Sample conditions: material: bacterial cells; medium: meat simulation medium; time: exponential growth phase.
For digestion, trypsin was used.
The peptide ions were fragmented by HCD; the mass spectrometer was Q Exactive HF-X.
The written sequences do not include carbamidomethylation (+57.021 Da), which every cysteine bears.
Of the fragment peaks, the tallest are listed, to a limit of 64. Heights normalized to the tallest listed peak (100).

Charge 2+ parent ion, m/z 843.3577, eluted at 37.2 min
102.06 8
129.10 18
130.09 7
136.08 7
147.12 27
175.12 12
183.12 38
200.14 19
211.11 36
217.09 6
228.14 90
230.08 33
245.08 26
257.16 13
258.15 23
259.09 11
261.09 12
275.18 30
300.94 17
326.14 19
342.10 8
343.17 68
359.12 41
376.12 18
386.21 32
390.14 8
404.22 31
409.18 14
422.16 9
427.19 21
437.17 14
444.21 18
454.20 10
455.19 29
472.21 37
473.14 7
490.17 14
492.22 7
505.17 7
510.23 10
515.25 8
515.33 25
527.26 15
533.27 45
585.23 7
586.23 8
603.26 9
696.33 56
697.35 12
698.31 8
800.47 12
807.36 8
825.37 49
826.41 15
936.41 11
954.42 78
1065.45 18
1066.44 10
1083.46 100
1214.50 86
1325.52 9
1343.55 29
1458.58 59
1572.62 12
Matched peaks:
  147.12 y1 +K
  275.18 y2 +Q
  404.22 y3 +E
  533.27 y4 +E
  696.33 y5 +Y
  825.37 y6 +E
  954.42 y7 +E
  1083.46 y8 +E
  1214.50 y9 +M
  1343.55 y10 +E
  1458.58 y11 +D
  1572.62 y12 +N
  228.14 b2 +LN
  343.17 b3 +D
  472.21 b4 +E
  603.26 b5 +M
  129.10 y1-H2O
  130.09 y1-NH3
  257.16 y2-H2O
  258.15 y2-NH3
  386.21 y3-H2O
  515.25 y4-H2O
  807.36 y6-H2O
  936.41 y7-H2O
  1065.45 y8-H2O
  1066.44 y8-NH3
  211.11 b2-NH3
  326.14 b3-NH3
  454.20 b4-H2O
  455.19 b4-NH3
  586.23 b5-NH3
  200.14 a2
  444.21 a4
  217.09 int. DE-CO
  230.08 int. ND
  245.08 int. DE
  259.09 int. EE
  261.09 int. EM
  359.12 int. NDE
  376.12 int. DEM
  390.14 int. EME
  422.16 int. EEY
  490.17 int. NDEM
  102.06 imm(E)
  136.08 imm(Y)
Call: LNDEMEEEYEEQK
Chance of being right: 0.99
Molecular formula: C69H104N16O31S
Calculated monoisotopic mass: 1684.6774 Da
Share of listed intensity explained: 83%
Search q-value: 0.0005
Taxon: Brochothrix thermosphacta
Residues the ladder does not order: none